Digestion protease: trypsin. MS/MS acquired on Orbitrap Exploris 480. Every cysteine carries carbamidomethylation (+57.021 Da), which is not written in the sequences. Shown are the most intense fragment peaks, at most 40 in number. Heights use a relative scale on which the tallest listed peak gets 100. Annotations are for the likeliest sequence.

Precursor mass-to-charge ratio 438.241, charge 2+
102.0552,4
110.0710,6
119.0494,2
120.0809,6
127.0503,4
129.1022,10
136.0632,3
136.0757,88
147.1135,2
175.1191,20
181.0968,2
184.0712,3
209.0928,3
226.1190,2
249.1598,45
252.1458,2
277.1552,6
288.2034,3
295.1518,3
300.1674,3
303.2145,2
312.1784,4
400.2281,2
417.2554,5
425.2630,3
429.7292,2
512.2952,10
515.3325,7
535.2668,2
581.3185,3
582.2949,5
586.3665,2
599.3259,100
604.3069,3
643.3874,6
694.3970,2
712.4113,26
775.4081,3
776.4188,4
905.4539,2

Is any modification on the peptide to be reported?
No, none to report.

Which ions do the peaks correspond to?
y1: 175.12
y2: 312.18
y3: 425.26
y4: 512.30
y5: 599.33
y5^2: 300.17
y6: 712.41
b2: 277.16
y2-NH3: 295.15
y5-H2O: 581.32
y5-NH3: 582.29
y6-H2O: 694.40
a2: 249.16
p-NH3^2: 429.73
imm. H: 110.07
imm. Y: 136.08

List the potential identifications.
YLSSLHR
ID confidence: confident

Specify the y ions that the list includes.
y1, y2, y3, y4, y5 and y6.

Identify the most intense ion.
Ion: y5. m/z: 599.3259. Corresponds to the last 5 residues (SSLHR), charge 1+.

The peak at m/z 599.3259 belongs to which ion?
m/z 599.3259 corresponds to y5, i.e. the last 5 residues (SSLHR), charge 1+.

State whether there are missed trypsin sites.
None.